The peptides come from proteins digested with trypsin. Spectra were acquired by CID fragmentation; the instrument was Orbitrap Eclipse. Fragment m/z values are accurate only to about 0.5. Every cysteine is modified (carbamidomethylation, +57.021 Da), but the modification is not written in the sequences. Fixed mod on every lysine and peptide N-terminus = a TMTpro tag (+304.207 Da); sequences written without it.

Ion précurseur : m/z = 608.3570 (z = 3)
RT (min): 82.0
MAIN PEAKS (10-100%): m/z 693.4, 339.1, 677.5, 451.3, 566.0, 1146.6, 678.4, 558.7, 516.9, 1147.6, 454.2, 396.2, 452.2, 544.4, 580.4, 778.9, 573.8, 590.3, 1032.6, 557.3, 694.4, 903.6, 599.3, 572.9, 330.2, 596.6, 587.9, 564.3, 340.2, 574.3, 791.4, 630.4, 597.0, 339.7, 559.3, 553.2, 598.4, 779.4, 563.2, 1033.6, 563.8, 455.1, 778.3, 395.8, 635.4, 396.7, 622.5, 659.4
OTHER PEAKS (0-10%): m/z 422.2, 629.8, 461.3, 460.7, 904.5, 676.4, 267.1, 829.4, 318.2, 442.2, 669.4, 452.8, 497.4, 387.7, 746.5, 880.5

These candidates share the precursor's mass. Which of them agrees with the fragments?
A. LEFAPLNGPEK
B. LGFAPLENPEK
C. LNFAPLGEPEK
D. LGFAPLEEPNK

B: LGFAPLENPEK.

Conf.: very high, 99%
Annotation: 339.1 y3²⁺; 395.8 b5²⁺; 451.3 y1; 461.3 y5²⁺; 516.9 b7²⁺; 566.0 y7²⁺; 573.8 b8²⁺; 580.4 y2; 622.5 b3 or b9²⁺; 659.4 y3-H2O; 676.4 b4-NH3; 677.5 y3; 678.4 y3 13C; 693.4 b4; 694.4 b4 13C; 791.4 y4; 903.6 b6; 904.5 b6 13C; 1032.6 b7; 1146.6 b8; 1147.6 b8 13C